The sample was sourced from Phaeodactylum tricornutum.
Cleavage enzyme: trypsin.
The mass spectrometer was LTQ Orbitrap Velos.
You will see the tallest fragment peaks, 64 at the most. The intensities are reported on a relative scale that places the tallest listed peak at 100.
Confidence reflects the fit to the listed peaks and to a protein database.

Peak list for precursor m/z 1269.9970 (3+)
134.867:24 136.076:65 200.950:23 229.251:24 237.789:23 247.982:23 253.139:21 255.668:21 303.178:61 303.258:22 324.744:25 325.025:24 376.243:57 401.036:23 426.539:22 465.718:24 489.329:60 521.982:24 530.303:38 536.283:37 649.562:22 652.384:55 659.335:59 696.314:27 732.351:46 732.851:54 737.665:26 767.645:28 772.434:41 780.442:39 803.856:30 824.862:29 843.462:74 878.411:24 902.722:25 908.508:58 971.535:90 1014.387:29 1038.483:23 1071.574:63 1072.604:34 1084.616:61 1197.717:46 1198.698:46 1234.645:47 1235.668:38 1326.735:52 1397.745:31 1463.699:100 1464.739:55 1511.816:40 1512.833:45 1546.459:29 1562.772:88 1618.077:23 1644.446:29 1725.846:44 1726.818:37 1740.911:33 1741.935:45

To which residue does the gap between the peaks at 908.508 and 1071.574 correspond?
The gap comes to 163.066. The residue that fits is tyrosine (Y), residue mass 163.063.

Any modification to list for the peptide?
Yes. Modification list: an iTRAQ 8-plex tag on the N-terminus.

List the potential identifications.
[+304.2054]-ALYQQYYNDVYTLQTQNAELIQALEQVGAR
Confidence in the match: strong, 90%
Other contenders: -

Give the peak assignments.
1463.70 = b9, 971.54 = y9, 1562.77 = b10, 843.46 = y8, 136.08 = imm Y, 1071.57 = b6, 303.18 = y3, 1084.62 = y10, 489.33 = b2, 659.34 = y6, 908.51 = b5, 376.24 = b1, 1326.74 = y12, 1234.65 = b7, 1197.72 = y11, 1725.85 = b11, 772.43 = y7, 1511.82 = y14, 780.44 = b4, 530.30 = y5, 1740.91 = y16

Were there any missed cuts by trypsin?
No missed sites.

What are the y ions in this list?
y3, y5, y6, y7, y8, y9, y10, y11, y12, y14 and y16.

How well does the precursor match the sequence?
By calculation the m/z is 1269.9880, which means an error of +7.1 ppm.